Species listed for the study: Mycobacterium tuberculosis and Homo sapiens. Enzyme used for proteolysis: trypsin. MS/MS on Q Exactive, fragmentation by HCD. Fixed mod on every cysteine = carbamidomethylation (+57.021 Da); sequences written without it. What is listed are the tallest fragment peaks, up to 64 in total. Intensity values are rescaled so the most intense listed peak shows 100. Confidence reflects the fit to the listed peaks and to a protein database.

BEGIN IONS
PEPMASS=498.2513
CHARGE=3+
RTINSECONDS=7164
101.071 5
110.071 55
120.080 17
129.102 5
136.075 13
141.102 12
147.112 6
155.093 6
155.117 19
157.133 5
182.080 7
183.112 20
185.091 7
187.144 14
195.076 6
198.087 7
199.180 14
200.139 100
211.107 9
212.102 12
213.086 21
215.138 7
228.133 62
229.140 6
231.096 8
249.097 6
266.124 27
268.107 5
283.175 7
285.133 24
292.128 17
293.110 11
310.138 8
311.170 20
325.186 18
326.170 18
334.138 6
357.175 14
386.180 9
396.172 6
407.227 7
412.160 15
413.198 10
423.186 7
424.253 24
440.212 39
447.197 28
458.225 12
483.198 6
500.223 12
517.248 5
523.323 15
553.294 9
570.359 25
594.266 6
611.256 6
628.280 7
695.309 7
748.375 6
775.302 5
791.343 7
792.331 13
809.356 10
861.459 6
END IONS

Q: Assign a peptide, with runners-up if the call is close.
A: NIETIINTFHQY
Conf.: secure, 99%

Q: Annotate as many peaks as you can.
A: 101.071 [immonium Q] | 110.071 [immonium H] | 120.080 [immonium F] | 136.075 [immonium Y] | 182.080 [y1] | 187.144 [int(TI-CO)] | 200.139 [a2] | 211.107 [b2-NH3] | 213.086 [int(ET-H2O)] | 215.138 [int(TI)] | 228.133 [b2] | 231.096 [int(ET)] | 266.124 [int(HQ)] | 285.133 [int(FH)] | 292.128 [y2-H2O] | 293.110 [y2-NH3] | 310.138 [y2] | 357.175 [b3] | 386.180 [int(TFH)] | 396.172 [y6-H2O++] | 440.212 [b4-H2O] | 447.197 [y3] | 458.225 [b4] | 500.223 [int(NTFH)] | 553.294 [b5-H2O] | 594.266 [y4] | 695.309 [y5] | 791.343 [y6-H2O] | 792.331 [y6-NH3] | 809.356 [y6]